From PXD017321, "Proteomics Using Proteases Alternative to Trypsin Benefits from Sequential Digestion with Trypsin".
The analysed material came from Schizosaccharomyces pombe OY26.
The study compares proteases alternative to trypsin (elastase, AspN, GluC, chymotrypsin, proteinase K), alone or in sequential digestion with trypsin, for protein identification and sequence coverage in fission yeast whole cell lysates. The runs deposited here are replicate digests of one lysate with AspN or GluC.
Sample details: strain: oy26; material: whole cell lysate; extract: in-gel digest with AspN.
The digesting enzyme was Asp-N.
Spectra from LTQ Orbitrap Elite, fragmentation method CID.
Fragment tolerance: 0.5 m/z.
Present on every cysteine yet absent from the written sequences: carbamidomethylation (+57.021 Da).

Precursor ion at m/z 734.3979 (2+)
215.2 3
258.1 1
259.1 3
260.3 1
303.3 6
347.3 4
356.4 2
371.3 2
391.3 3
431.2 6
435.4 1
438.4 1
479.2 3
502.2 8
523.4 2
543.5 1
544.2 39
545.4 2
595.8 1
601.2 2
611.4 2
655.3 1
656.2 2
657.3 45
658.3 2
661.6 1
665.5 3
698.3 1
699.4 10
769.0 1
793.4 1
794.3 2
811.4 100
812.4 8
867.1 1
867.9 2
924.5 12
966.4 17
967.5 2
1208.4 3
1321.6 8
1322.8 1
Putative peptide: [Acetyl]-MEQLIPLVNQLQ - firm
Chemical formula: C65H110N16O20S
Explained intensity: 81%
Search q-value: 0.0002
Protein: Dynamin-related protein dnm1 (dnm1, Q09748)
Location: 1-12
Species: Schizosaccharomyces pombe
Order not fixed by the main ion series: M1-E2, P6-V8, N9-L11
Peak assignments:
215.2 3 unknown
258.1 1 unknown
259.1 3 unknown
260.3 1 unknown
303.3 6 b2
347.3 4 unknown
356.4 2 unknown
371.3 2 unknown
391.3 3 unknown
431.2 6 b3
435.4 1 unknown
438.4 1 unknown
479.2 3 unknown
502.2 8 y4
523.4 2 unknown
543.5 1 unknown
544.2 39 b4
545.4 2 b4 13C
595.8 1 unknown
601.2 2 unknown
611.4 2 unknown
655.3 1 unknown
656.2 2 unknown
657.3 45 b5
658.3 2 b5 13C
661.6 1 unknown
665.5 3 unknown
698.3 1 unknown
699.4 10 unknown
769.0 1 unknown
793.4 1 unknown
794.3 2 unknown
811.4 100 y7
812.4 8 y7 13C
867.1 1 unknown
867.9 2 unknown
924.5 12 y8
966.4 17 b8
967.5 2 b8 13C
1208.4 3 unknown
1321.6 8 b11
1322.8 1 b11 13C